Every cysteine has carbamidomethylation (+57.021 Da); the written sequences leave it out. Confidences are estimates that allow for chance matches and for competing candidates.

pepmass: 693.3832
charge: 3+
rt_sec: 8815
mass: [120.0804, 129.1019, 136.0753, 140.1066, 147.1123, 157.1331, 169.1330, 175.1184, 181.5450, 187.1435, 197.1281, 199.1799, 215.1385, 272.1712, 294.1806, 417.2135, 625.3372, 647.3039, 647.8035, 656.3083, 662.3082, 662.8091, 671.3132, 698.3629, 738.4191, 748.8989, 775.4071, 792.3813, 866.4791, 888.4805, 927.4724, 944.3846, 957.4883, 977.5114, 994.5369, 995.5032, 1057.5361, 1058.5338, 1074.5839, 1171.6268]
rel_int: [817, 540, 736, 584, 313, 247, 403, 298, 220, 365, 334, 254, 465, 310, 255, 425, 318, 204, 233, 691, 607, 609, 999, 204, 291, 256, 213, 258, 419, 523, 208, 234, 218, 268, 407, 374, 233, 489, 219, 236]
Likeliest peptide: IAKEEIFGPVQQIM(+15.99)K(+56.03)FK
Posterior probability: 40%
Close rivals: anything else 60%
Observed mass: 2077.128 Da
Fragment assignments: 147.1123 y1 | 294.1806 y2 | 625.3372 y4 | 738.4191 y5 | 866.4791 y6 | 994.5369 y7 | 888.4805 b8 | 129.1019 y1-H2O | 977.5114 y7-NH3 | 157.1331 a2 | 120.0804 F immonium

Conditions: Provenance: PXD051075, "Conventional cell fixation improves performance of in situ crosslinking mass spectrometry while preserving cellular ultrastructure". The study covers Escherichia coli and Homo sapiens. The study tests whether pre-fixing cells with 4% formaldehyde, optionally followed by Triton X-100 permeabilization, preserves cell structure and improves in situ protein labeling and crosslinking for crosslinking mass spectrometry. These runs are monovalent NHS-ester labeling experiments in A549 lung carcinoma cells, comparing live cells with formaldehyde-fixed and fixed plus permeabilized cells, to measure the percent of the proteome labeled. The sample: strain: A549; material: cells; treatment: no fixation; dose: 1 mM labeling reagent; time: 30 min labeling; medium: Ham's F-12K with 10% FBS. Protease used: trypsin. Acquisition: HCD on Orbitrap Eclipse.